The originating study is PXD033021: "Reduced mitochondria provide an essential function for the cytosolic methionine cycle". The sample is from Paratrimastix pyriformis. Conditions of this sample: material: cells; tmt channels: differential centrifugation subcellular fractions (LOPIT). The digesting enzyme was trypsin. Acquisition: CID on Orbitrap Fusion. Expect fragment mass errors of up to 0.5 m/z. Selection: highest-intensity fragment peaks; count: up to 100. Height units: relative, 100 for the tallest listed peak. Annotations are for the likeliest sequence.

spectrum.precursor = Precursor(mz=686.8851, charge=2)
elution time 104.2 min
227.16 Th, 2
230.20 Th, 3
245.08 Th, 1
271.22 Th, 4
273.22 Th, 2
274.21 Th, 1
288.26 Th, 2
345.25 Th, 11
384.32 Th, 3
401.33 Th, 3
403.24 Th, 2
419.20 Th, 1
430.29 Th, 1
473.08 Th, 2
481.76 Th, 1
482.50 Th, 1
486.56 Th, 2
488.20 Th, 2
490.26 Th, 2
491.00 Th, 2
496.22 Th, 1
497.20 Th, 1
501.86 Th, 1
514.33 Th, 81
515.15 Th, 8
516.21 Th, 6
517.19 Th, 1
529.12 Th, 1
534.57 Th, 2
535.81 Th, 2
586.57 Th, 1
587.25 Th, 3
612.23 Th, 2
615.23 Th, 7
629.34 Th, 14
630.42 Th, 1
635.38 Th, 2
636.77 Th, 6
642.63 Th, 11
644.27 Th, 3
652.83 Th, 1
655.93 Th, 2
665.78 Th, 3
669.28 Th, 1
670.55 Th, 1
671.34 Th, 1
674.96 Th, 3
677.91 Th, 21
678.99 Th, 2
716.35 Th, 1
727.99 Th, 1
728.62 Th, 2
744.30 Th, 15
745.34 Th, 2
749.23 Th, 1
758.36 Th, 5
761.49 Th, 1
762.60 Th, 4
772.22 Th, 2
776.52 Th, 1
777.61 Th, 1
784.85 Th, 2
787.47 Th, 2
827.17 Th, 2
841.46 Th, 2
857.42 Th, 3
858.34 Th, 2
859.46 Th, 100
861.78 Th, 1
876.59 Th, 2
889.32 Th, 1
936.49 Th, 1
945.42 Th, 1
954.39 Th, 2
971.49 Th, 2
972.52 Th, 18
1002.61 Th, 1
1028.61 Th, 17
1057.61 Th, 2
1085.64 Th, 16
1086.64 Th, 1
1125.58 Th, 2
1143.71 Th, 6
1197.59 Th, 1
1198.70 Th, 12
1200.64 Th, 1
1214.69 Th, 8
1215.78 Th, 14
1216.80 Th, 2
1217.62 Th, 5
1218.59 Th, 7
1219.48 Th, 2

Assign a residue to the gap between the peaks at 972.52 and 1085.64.
The distance between the peaks is 113.12, which fits the residue mass of leucine or isoleucine (L/I), 113.08.

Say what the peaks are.
401.33 y3; 514.33 y4; 629.34 y5; 758.36 y6; 857.42 y7; 1028.61 y9; 345.25 b1; 615.23 b4; 744.30 b5; 859.46 b6; 972.52 b7; 1085.64 b8; 1198.70 b9; 271.22 y2-NH3; 841.46 b6-H2O; 587.25 a4; 677.91 parent-H2O(2+); 515.15 y4 M+1; 630.42 y5 M+1; 745.34 b5 M+1; 1086.64 b8 M+1

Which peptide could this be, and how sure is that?
  (+229.16)-DGNVEDILLR	0.99

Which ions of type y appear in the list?
y3, y4, y5, y6, y7 and y9.

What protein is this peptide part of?
Nucleolar protein of 40 kDa (PAPYR_7831, A0ABQ8UBZ8), residues 504 to 513.

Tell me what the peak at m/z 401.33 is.
For m/z 401.33, the assignment is y3: the last 3 residues (LLR), charge 1+.

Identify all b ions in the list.
b1, b4, b5, b6, b7, b8 and b9.